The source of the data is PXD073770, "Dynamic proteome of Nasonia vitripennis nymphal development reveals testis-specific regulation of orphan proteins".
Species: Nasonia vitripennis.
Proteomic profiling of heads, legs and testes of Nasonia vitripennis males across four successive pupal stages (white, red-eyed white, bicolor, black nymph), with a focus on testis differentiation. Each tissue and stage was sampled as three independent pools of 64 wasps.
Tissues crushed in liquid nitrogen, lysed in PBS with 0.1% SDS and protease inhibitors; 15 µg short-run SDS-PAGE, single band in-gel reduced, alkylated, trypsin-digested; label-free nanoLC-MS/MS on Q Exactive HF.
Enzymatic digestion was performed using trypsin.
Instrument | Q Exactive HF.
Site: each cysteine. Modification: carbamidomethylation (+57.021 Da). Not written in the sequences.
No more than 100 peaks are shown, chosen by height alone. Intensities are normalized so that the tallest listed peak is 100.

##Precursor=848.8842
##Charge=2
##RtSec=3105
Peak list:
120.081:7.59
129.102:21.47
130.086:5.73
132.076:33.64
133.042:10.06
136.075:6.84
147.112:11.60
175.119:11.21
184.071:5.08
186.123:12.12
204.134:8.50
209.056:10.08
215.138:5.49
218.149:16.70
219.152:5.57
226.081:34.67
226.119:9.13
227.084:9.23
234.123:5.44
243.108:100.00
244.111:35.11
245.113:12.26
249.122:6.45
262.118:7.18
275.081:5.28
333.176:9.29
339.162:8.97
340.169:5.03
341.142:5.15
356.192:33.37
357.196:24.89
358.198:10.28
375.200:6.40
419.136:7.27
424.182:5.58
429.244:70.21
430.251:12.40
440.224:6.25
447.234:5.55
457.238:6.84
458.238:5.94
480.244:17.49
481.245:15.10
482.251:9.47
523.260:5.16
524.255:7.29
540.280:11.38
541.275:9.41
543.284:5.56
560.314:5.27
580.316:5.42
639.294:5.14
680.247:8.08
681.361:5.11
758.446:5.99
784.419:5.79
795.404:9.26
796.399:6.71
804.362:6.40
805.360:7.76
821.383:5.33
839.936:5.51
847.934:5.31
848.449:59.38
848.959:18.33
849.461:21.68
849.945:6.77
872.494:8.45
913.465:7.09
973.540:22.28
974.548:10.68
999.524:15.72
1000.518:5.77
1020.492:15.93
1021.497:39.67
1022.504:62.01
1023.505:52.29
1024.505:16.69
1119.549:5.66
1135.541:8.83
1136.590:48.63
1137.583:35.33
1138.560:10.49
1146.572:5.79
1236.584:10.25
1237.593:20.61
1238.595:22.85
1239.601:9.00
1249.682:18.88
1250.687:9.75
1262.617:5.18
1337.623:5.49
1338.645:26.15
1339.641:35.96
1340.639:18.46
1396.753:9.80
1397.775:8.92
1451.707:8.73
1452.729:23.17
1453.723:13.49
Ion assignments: 147.112 is y1, 204.134 is y2, 429.244 is y4, 999.524 is y9, 129.102 is y1-H2O, 130.086 is y1-NH3, 540.280 is y5-NH3, 419.136 is b3-H2O, 680.247 is b5-H2O, 249.122 is a2, 120.081 is Imm-F, 133.042 is Imm-C(cam), 430.251 is y4 isotope
Candidate: EFCNFSQNLQPQGK 0.90
Modified residues: only the fixed ones | Calculated monoisotopic mass: 1695.7675 Da | Organism: Nasonia vitripennis | Measured neutral mass: 1695.754 Da | Stretches of unproven order: E1-F5, S6-Q10, P11-Q12
Likely also present: GKNFLYTNGNSVIIR/2 at m/z 848.46, with 175.119 is y1, 186.123 is b2, 447.234 is b4, 560.314 is b5, 758.446 is y7, 872.494 is y8, 973.540 is y9, 1249.682 is y11, 1396.753 is y12